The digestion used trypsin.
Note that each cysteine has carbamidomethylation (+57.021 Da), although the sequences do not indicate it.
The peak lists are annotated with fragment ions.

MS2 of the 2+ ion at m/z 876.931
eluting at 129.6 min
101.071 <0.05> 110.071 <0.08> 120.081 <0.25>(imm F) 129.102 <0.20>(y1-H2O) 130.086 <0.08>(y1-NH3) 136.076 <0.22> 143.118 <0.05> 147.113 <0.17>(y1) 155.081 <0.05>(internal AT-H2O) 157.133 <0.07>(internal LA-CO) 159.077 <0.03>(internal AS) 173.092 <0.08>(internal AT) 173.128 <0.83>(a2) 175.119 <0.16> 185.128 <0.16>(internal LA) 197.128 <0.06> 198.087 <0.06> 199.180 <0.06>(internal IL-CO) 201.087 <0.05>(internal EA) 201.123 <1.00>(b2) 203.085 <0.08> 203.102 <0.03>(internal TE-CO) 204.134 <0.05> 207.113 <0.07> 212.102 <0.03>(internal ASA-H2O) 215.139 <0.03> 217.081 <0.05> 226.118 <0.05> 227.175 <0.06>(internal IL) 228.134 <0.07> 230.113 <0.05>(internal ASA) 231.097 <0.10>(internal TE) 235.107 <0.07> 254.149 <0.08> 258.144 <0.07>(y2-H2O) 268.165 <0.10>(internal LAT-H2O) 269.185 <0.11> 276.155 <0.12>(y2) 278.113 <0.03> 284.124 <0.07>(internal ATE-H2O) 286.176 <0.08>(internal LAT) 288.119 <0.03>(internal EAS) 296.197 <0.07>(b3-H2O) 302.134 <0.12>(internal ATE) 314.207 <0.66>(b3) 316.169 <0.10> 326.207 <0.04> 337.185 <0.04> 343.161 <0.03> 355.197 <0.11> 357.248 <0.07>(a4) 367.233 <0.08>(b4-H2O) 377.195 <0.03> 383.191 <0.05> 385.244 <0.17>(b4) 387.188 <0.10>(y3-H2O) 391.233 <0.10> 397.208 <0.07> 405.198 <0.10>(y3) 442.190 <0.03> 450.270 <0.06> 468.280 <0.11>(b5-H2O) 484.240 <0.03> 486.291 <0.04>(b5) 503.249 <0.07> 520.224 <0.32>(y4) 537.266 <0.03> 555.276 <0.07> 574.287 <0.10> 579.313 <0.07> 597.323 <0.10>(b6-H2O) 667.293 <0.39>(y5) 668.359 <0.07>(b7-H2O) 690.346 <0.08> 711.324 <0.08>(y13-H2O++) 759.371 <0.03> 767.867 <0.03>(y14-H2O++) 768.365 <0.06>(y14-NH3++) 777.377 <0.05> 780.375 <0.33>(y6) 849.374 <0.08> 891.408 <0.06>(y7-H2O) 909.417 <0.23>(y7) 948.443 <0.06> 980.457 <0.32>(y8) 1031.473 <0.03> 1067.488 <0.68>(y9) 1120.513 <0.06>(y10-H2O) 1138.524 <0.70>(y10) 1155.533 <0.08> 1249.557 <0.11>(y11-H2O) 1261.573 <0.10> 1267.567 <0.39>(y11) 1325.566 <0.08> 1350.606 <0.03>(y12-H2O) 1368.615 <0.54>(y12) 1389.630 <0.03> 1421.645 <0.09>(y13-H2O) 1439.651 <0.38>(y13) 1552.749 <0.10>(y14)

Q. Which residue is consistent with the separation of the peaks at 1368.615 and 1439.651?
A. The spacing of 71.036 matches alanine (A), whose residue mass is 71.037.

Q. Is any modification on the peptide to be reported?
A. No, none to report.

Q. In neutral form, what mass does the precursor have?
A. With 1.00728 as the proton mass, (m/z − 1.00728) × 2 = 1751.847 Da.

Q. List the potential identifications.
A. SILATEASAELFDEEK
Posterior probability: 99%
Runners-up: -

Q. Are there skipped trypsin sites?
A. Count: 0.

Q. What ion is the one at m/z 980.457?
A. The signal at m/z 980.457 corresponds to y8, namely the last 8 residues (AELFDEEK), charge 1+.

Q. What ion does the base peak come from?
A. At m/z 201.123: b2, corresponding to the first 2 residues (SI), charge 1+.